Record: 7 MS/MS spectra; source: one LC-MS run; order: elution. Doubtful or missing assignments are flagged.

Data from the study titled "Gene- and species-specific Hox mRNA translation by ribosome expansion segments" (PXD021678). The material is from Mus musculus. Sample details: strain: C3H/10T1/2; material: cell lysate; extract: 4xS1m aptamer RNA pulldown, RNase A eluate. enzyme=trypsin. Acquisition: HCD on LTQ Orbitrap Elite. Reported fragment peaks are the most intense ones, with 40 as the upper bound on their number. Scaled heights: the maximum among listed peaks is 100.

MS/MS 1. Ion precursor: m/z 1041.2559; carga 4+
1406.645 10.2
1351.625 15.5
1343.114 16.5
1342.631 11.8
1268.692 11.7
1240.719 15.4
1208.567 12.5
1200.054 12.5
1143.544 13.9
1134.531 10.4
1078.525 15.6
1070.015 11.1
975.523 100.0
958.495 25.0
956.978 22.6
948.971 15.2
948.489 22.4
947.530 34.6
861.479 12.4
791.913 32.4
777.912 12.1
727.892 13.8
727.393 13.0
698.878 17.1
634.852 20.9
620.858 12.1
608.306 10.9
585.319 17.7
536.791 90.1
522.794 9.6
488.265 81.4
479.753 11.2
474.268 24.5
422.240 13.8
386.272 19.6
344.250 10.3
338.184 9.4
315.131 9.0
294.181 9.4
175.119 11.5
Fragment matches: 175.119 [y(1)], 338.184 [y(2)], 386.272 [b(1)], 861.479 [b(5)], 975.523 [b(6)], 488.265 [b(6)++], 536.791 [b(7)++], 585.319 [b(8)++], 1268.692 [b(9)], 634.852 [b(9)++], 698.878 [b(10)++], 727.393 [b(11)++], 791.913 [b(12)++], 422.240 [b(5)-H2O++], 958.495 [b(6)-NH3], 479.753 [b(6)-NH3++], 947.530 [a(6)], 294.181 [int PPV], 315.131 [int QGE], 608.306 [int PPVQGE], 727.892 [b(11)++ 13C]
Sequence: [TMT6plex]-RPQYSNPPVQGEVMEGADNQGAGEQGRPVRQNM[Oxidation]YR at M+1
Certainty: low
Alternative assignments: [TMT6plex]-RPQYSNPPVQGEVM[Oxidation]EGADNQGAGEQGRPVRQNMYR at M+1 (very low)
These differ only in where the modification sits.

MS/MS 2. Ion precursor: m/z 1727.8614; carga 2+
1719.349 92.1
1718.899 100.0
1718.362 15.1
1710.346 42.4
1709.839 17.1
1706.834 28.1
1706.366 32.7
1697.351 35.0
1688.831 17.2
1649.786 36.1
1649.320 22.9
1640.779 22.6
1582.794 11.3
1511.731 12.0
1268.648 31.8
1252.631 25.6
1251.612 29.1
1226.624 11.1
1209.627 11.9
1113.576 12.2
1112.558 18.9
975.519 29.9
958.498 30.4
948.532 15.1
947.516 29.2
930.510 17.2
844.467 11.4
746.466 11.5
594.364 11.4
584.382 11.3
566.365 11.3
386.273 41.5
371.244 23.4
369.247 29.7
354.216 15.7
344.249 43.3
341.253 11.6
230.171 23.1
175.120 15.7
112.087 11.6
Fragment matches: 175.120 [y(1)], 371.244 [y(3)], 1268.648 [y(12)], 1511.731 [y(15)], 1640.779 [y(16)], 386.273 [b(1)], 975.519 [b(6)], 1582.794 [b(12)], 354.216 [y(3)-NH3], 1251.612 [y(12)-NH3], 594.364 [b(3)-NH3], 844.467 [b(5)-NH3], 958.498 [b(6)-NH3], 1718.362 [prec-NH3++], 112.087 [Imm-R-NH3], 230.171 [whole tag]
Sequence: [TMT6plex]-RPQYSNPPVQGEVMEGADNQGAGEQGRPVR at M+2
Certainty: fairly high
Monoisotopic mass: 3451.6854 Da | Bond coverage: 8 of 29 | Order not shown by the fragments: P2-N6, P7-E12, V13-M14, G16-D18, N19-R27, P28-V29

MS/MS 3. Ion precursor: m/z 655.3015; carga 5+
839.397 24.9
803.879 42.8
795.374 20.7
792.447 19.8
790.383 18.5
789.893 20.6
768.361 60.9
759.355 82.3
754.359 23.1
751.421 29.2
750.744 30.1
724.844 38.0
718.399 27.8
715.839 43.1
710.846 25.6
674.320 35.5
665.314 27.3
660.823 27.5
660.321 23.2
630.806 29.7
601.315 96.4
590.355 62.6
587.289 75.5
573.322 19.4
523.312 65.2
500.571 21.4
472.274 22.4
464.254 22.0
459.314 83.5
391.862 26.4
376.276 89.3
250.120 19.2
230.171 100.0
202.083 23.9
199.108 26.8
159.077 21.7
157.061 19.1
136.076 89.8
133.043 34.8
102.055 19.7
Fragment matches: 376.276 [y(1)], 523.312 [y(2)], 464.254 [b(5)++], 587.289 [b(7)++], 391.862 [b(7)+++], 630.806 [b(8)++], 674.320 [b(9)++], 724.844 [b(10)++], 768.361 [b(11)++], 803.879 [b(12)++], 839.397 [b(13)++], 459.314 [y(2)-CH4SO], 590.355 [y(3)-CH4SO], 665.314 [b(9)-H2O++], 715.839 [b(10)-H2O++], 759.355 [b(11)-H2O++], 159.077 [int SA], 202.083 [int SN], 102.055 [Imm-E], 133.043 [Imm-C(cam)], 136.076 [Imm-Y], 230.171 [whole tag]
Sequence: [TMT6plex]-FERQHMDSSTSAASSSNYC[Carbamidomethyl]NQMM[Oxidation]K[TMT6plex] at M+1
Certainty: fairly high
Monoisotopic mass: 3270.4568 Da | Bond coverage: 10 of 23 | Order not shown by the fragments: F1-H5, M6-D7, S14-M22

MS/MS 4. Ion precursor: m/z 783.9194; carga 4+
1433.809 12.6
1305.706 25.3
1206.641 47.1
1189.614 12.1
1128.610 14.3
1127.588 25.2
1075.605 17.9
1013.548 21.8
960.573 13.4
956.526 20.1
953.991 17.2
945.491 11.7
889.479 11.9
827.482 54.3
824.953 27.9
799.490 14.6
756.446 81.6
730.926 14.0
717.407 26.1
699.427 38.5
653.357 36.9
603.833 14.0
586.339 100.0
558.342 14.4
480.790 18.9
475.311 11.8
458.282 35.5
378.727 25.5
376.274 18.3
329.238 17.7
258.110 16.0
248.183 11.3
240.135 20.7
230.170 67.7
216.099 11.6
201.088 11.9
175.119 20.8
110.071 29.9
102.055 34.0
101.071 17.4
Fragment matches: 376.274 [y(1)], 1433.809 [y(8)], 717.407 [y(8)++], 824.953 [y(10)++], 889.479 [y(11)++], 953.991 [y(12)++], 329.238 [b(1)], 458.282 [b(2)], 586.339 [b(3)], 699.427 [b(4)], 756.446 [b(5)], 827.482 [b(6)], 956.526 [b(7)], 1013.548 [b(8)], 1127.588 [b(9)], 945.491 [y(12)-NH3++], 558.342 [a(3)], 799.490 [a(6)], 201.088 [int AE], 216.099 [int SQ], 258.110 [int EQ], 101.071 [Imm-Q], 102.055 [Imm-E], 230.170 [whole tag]
Sequence: [TMT6plex]-VEQLGAEGNVEESQK[TMT6plex]VM[Oxidation]D[Dehydrated]EVEK[TMT6plex]
Certainty: low
Alternative assignments: [TMT6plex]-VEQLGAEGNVEESQK[TMT6plex]VM[Oxidation]DEVE[Dehydrated]K[TMT6plex] (very low); [TMT6plex]-VEQLGAEGNVEESQK[TMT6plex]VM[Oxidation]DE[Dehydrated]VEK[TMT6plex] (very low)
These differ only in where the modification sits.

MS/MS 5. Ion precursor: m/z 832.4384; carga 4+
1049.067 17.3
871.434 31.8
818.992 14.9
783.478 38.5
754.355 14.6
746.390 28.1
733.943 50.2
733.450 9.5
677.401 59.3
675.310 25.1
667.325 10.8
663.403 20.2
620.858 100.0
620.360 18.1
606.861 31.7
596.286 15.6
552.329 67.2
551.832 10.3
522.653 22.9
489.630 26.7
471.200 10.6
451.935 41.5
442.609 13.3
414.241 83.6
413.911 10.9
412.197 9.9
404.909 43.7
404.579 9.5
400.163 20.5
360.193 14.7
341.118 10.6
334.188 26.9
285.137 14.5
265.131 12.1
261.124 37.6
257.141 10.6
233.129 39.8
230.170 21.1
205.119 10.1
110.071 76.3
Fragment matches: 205.119 [y(2)], 675.310 [y(6)], 871.434 [y(8)], 746.390 [b(5)], 552.329 [b(6)++], 620.858 [b(7)++], 414.241 [b(7)+++], 677.401 [b(8)++], 451.935 [b(8)+++], 733.943 [b(9)++], 489.630 [b(9)+++], 783.478 [b(10)++], 522.653 [b(10)+++], 818.992 [b(11)++], 1049.067 [b(15)++], 233.129 [int PY-CO], 257.141 [int HF-CO], 261.124 [int PY], 285.137 [int HF], 334.188 [int PVH], 360.193 [int PYV], 400.163 [int HFD], 471.200 [int HFDA], 596.286 [int PVHFD], 667.325 [int PVHFDA], 110.071 [Imm-H], 230.170 [whole tag]
Sequence: [TMT6plex]-TTQAN[Deamidated]K[TMT6plex]HIIVAC[Carbamidomethyl]EGNPYVPVHFDASV
Certainty: medium
Alternative assignments: [TMT6plex]-TTQ[Deamidated]ANK[TMT6plex]HIIVAC[Carbamidomethyl]EGNPYVPVHFDASV (very low)
These differ only in where the modification sits.

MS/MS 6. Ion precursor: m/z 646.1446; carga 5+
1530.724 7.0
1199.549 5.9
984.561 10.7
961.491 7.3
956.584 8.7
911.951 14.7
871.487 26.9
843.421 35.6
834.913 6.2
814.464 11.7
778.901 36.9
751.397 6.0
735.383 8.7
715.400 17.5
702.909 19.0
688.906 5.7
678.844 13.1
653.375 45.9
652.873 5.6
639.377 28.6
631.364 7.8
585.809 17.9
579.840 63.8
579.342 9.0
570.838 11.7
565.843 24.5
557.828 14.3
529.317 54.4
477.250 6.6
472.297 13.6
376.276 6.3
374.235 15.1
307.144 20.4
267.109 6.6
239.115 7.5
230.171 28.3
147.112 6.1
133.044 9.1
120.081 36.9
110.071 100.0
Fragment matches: 376.276 [y(1)], 751.397 [y(4)], 678.844 [y(10)++], 735.383 [y(11)++], 778.901 [y(12)++], 843.421 [y(13)++], 911.951 [y(14)++], 961.491 [y(15)++], 374.235 [b(2)++], 472.297 [b(4)++], 529.317 [b(5)++], 579.840 [b(6)++], 653.375 [b(7)++], 702.909 [b(8)++], 834.913 [y(13)-NH3++], 570.838 [b(6)-H2O++], 239.115 [int HE-CO], 267.109 [int HE], 110.071 [Imm-H], 120.081 [Imm-F], 133.044 [Imm-C(cam)], 230.171 [whole tag]
Sequence: [TMT6plex]-C[Carbamidomethyl]K[TMT6plex]PVNTFVHESLADVQAVC[Carbamidomethyl]SQK[TMT6plex] plus a sodium ion in place of a proton (+21.982 Da), site not determined
Certainty: fairly high

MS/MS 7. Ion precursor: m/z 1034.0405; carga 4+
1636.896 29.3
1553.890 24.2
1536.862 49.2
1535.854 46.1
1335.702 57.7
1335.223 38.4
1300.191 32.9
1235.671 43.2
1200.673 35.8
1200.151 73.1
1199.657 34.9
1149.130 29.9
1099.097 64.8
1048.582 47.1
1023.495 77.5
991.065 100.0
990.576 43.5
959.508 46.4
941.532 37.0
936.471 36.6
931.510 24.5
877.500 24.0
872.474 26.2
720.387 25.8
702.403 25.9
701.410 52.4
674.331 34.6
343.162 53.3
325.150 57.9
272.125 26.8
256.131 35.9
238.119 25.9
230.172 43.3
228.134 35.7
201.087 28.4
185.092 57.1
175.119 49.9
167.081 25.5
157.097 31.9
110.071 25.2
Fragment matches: 175.119 [y(1)], 701.410 [y(5)], 990.576 [y(17)++], 1149.130 [y(20)++], 1199.657 [y(21)++], 1335.223 [y(24)++], 720.387 [b(5)], 936.471 [b(7)], 1023.495 [b(8)], 1535.854 [y(13)-NH3], 1636.896 [y(14)-NH3], 872.474 [b(7)-CH4SO], 959.508 [b(8)-CH4SO], 674.331 [b(12)-H2O++], 238.119 [int PSA-H2O], 256.131 [int PSA], 272.125 [int SPS], 343.162 [int DVQ], 230.172 [whole tag], 1200.151 [y(21)++ 13C], 1536.862 [y(13)-NH3 13C]
Sequence: M[Oxidation]K[TMT6plex]GSASESPSASVAEATTTDVQVTPTALLQLDREQIR
Certainty: fairly high
Monoisotopic mass: 4132.1161 Da | Bond coverage: 9 of 36 | Order not shown by the fragments: M1-A5, S6-E7, P9-V13, A14-A16, T18-D20, V21-D32, R33-I36